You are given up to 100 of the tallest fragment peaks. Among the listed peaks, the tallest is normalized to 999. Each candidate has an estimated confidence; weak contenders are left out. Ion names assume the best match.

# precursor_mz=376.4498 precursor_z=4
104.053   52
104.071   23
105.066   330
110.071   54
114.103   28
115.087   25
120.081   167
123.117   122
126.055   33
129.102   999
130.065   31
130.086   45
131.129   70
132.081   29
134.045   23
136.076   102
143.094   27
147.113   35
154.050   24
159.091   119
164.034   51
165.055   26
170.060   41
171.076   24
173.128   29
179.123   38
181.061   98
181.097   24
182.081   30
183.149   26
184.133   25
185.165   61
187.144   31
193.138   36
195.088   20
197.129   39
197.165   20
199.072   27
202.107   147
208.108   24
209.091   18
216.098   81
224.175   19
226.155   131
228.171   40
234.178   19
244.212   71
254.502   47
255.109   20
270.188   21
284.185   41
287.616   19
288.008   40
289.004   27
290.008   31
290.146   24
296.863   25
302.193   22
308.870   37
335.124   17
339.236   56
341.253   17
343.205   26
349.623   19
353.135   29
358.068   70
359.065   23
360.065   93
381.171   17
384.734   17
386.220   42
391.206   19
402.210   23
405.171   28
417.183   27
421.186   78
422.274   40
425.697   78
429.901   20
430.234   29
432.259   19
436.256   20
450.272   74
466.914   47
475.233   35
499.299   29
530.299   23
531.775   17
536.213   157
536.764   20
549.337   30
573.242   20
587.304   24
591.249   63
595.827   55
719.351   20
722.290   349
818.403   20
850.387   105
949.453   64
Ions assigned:
104.053	imm M
159.091	imm W
199.072	b2-NH3+
216.098	b2+
339.236	int PKI
341.253	int KIV
353.135	y5-NH3++
417.183	y6-NH3++
421.186	y3+
425.697	y6++
429.901	y10+++
430.234	y10+++ isotope
475.233	y7++
531.775	y8++
536.213	y4+
573.242	int WDRD
587.304	y9-NH3++
595.827	y9++
722.290	y5+
850.387	y6+
949.453	y7+
Proposed sequence: SQPKIVKWDRDM, probability 0.99
Chemical formula: C66H107N19O19S; Theoretical neutral mass: 1501.7711 Da; Error: -0.7 ppm; Bonds covered: 8 of 11; From protein: Beta-2-microglobulin (B2M, P61769); Location: 108-119; Precursor neutral mass: 1501.770 Da; Residues the ladder does not order: S1-Q2, R10-M12

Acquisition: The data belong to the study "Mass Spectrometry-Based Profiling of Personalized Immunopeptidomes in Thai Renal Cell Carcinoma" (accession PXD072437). Sample: Homo sapiens. Digestion enzyme: none used. Acquisition instrument: Q Exactive HF.